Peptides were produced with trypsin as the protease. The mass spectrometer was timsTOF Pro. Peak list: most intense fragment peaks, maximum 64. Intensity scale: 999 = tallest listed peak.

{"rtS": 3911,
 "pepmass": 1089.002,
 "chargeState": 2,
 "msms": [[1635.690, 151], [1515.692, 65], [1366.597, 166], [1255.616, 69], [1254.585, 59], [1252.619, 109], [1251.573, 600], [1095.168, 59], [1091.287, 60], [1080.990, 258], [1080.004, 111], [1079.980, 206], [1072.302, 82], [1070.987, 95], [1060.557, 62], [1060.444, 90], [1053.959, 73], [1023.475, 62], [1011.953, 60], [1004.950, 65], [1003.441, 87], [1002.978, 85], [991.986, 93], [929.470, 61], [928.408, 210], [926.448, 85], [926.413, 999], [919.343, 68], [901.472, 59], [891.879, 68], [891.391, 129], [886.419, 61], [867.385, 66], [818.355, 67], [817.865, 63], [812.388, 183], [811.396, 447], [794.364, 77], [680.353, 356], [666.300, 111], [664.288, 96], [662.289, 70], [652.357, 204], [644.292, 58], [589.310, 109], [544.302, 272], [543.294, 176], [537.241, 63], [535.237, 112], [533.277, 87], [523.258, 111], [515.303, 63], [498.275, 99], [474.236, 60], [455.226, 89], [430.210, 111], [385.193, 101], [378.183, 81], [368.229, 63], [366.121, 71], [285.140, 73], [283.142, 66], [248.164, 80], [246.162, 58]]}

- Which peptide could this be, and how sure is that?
  GPQLFHMDPSGTFVQC[Propionamide]DAR
Estimated confidence: 0.99

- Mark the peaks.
  926.413 is b8+, 1251.573 is y11+, 811.396 is b7+, 680.353 is b6+, 652.357 is a6+, 543.294 is b5+, 1366.597 is y12+, 891.391 is y15++, 535.237 is y4+, 1080.004 is p-H2O++, 1003.441 is y17-NH3++, 794.364 is b7-NH3+, 283.142 is b3+, 515.303 is a5+, 817.865 is y14++, 1023.475 is b9+, 1011.953 is y17++

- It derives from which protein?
  Proteasome subunit alpha type-5 (PSMA5, P28066), residues 150 to 168.

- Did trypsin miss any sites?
  No, none.

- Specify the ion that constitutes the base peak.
  mz=926.413; ion=b8+; description=the first 8 residues (GPQLFHMD), charge 1+